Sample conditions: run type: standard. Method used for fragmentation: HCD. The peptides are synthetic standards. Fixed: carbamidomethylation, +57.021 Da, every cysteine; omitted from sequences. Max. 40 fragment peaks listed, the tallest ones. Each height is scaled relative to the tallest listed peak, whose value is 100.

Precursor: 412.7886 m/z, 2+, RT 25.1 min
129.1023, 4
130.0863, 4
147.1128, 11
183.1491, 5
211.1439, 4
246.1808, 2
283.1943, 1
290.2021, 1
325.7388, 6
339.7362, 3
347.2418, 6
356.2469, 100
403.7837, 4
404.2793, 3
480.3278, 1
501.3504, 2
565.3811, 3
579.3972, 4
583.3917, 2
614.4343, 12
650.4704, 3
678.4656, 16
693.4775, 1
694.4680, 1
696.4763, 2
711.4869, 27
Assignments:
y(6)++ 356.25
y(6)+ 711.49
b(6)+ 678.47
y(5)+ 614.43
y(1)+ 147.11
a(2)+ 183.15
y(1)-H2O+ 129.10
y(1)-NH3+ 130.09
prec-H2O++ 403.78
b(5)+ 579.40
b(2)+ 211.14
PLRVV internal 565.38
prec-NH3++ 404.28
b(6)++ 339.74
a(6)+ 650.47
y(2)+ 246.18
y(4)+ 501.35
b(5)++ 290.20
b(4)+ 480.33
Candidates, best first:
1. LPLRVVK, probability 99%
Modified residues: none
Elemental formula: C39H73N11O8
Error: -2.1 ppm
Bond coverage: 6 of 6
Stretches of unproven order: none